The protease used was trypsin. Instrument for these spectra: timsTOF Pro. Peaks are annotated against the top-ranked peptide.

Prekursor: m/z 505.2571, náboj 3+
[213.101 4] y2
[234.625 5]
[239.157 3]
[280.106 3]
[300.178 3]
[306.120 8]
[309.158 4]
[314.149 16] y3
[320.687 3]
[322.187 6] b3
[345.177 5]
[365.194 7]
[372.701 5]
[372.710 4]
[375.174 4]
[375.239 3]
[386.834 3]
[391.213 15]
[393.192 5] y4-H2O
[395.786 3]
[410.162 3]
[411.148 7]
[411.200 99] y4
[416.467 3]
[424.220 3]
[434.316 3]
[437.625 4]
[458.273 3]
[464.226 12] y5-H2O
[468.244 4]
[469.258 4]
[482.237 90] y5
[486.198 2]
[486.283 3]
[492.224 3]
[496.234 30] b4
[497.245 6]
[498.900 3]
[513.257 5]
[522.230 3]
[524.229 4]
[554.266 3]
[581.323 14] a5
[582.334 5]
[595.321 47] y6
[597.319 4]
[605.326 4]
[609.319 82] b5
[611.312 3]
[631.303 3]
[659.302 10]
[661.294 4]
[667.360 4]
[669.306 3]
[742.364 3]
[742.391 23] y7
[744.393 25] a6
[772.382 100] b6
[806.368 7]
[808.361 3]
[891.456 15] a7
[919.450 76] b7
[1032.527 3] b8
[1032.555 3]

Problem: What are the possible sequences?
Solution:
1. IHAC(+71.04)LYFIAPTGH: very strong

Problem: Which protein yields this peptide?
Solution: Septin-11 (SEPTIN11, Q9NVA2), residues 147 to 159.

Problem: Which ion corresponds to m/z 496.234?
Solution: Assignment for m/z 496.234: b4, i.e. the first 4 residues (IHAC), charge 1+.